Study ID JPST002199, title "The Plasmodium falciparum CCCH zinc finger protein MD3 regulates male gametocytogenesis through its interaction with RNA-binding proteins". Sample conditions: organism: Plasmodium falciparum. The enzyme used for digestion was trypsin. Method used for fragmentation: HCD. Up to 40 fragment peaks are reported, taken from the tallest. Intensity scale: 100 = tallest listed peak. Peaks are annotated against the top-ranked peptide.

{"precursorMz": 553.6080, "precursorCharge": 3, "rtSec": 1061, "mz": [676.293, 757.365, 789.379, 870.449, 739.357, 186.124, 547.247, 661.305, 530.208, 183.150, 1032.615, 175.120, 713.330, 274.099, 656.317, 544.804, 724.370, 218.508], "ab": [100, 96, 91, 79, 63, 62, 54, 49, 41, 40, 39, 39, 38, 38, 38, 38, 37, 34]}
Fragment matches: 547.247: y5 | 676.293: y6 +E | 789.379: y7 +I | 656.317: b6 | 757.365: b7 +T | 870.449: b8 +I | 739.357: b7-H2O | 186.124: a2
Call: NVNRGDTIIENGNDK (probable)
Modifications: none
Calculated mass: 1657.8020 Da
Precursor mass error: +0.1 ppm
Matched intensity: 60%
Bonds covered: 5 of 14
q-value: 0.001
Neutral mass: 1657.802 Da